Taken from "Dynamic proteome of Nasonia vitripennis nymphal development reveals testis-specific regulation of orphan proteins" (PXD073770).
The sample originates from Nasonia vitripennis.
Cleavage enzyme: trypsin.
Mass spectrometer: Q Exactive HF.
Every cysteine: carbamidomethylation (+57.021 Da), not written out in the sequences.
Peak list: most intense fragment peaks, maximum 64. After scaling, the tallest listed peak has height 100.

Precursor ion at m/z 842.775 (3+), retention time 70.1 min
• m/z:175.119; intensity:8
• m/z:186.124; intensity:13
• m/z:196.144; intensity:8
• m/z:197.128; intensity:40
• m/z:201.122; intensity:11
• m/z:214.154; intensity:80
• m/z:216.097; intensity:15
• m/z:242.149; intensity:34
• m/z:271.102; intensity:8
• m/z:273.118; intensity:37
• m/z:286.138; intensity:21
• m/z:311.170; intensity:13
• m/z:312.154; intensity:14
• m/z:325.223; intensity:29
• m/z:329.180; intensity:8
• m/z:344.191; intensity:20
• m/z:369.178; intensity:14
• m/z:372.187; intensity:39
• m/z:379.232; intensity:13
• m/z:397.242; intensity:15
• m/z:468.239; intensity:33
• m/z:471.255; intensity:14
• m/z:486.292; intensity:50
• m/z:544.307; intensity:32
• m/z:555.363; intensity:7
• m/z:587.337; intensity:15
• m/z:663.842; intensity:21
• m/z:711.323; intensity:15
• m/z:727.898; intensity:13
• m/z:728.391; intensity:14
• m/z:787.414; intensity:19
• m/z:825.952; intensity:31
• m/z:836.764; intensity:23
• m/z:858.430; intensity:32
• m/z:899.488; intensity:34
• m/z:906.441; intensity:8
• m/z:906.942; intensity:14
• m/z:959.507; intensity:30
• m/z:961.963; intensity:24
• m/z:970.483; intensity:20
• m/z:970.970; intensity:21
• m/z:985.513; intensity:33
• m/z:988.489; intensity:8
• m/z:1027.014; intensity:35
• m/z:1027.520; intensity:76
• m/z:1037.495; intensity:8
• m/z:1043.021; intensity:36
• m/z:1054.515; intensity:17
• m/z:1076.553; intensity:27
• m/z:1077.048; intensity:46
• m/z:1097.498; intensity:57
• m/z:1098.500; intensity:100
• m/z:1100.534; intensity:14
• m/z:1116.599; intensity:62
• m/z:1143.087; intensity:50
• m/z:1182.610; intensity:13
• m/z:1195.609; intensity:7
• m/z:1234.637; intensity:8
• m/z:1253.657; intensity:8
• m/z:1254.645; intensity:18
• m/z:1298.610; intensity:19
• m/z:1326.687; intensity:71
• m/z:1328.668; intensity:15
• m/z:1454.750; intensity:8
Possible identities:
  QISIDGDFPVKPGNVTAAETPLEK, 99%
Source protein: Mitochondrial import receptor subunit TOM70 (100121167, A0A7M7G5D9) | Organism: Nasonia vitripennis | Measured neutral mass: 2525.303 Da
Peak annotations:
• m/z:175.119; intensity:8; assignment:unassigned
• m/z:186.124; intensity:13; assignment:unassigned
• m/z:196.144; intensity:8; assignment:unassigned
• m/z:197.128; intensity:40; assignment:int(PV)
• m/z:201.122; intensity:11; assignment:int(IS)
• m/z:214.154; intensity:80; assignment:a(2)
• m/z:216.097; intensity:15; assignment:unassigned
• m/z:242.149; intensity:34; assignment:b(2)
• m/z:271.102; intensity:8; assignment:unassigned
• m/z:273.118; intensity:37; assignment:unassigned
• m/z:286.138; intensity:21; assignment:int(IDG)
• m/z:311.170; intensity:13; assignment:b(3)-H2O
• m/z:312.154; intensity:14; assignment:b(3)-NH3
• m/z:325.223; intensity:29; assignment:int(PVK)
• m/z:329.180; intensity:8; assignment:b(3)
• m/z:344.191; intensity:20; assignment:unassigned
• m/z:369.178; intensity:14; assignment:unassigned
• m/z:372.187; intensity:39; assignment:int(GNVT)
• m/z:379.232; intensity:13; assignment:unassigned
• m/z:397.242; intensity:15; assignment:unassigned
• m/z:468.239; intensity:33; assignment:unassigned
• m/z:471.255; intensity:14; assignment:y(9)-H2O++
• m/z:486.292; intensity:50; assignment:y(4)
• m/z:544.307; intensity:32; assignment:unassigned
• m/z:555.363; intensity:7; assignment:unassigned
• m/z:587.337; intensity:15; assignment:y(5)
• m/z:663.842; intensity:21; assignment:y(13)++
• m/z:711.323; intensity:15; assignment:b(7)-H2O
• m/z:727.898; intensity:13; assignment:y(14)++
• m/z:728.391; intensity:14; assignment:unassigned
• m/z:787.414; intensity:19; assignment:y(7)
• m/z:825.952; intensity:31; assignment:y(16)++
• m/z:836.764; intensity:23; assignment:parent-H2O+++
• m/z:858.430; intensity:32; assignment:unassigned
• m/z:899.488; intensity:34; assignment:y(17)++
• m/z:906.441; intensity:8; assignment:unassigned
• m/z:906.942; intensity:14; assignment:unassigned
• m/z:959.507; intensity:30; assignment:y(9)
• m/z:961.963; intensity:24; assignment:b(19)-NH3++
• m/z:970.483; intensity:20; assignment:b(19)++
• m/z:970.970; intensity:21; assignment:unassigned
• m/z:985.513; intensity:33; assignment:y(19)++
• m/z:988.489; intensity:8; assignment:unassigned
• m/z:1027.014; intensity:35; assignment:unassigned
• m/z:1027.520; intensity:76; assignment:unassigned
• m/z:1037.495; intensity:8; assignment:unassigned
• m/z:1043.021; intensity:36; assignment:y(20)++
• m/z:1054.515; intensity:17; assignment:b(10)-H2O
• m/z:1076.553; intensity:27; assignment:unassigned
• m/z:1077.048; intensity:46; assignment:unassigned
• m/z:1097.498; intensity:57; assignment:unassigned
• m/z:1098.500; intensity:100; assignment:unassigned
• m/z:1100.534; intensity:14; assignment:unassigned
• m/z:1116.599; intensity:62; assignment:unassigned
• m/z:1143.087; intensity:50; assignment:y(22)++
• m/z:1182.610; intensity:13; assignment:b(11)-H2O
• m/z:1195.609; intensity:7; assignment:unassigned
• m/z:1234.637; intensity:8; assignment:unassigned
• m/z:1253.657; intensity:8; assignment:unassigned
• m/z:1254.645; intensity:18; assignment:unassigned
• m/z:1298.610; intensity:19; assignment:unassigned
• m/z:1326.687; intensity:71; assignment:y(13)
• m/z:1328.668; intensity:15; assignment:unassigned
• m/z:1454.750; intensity:8; assignment:unassigned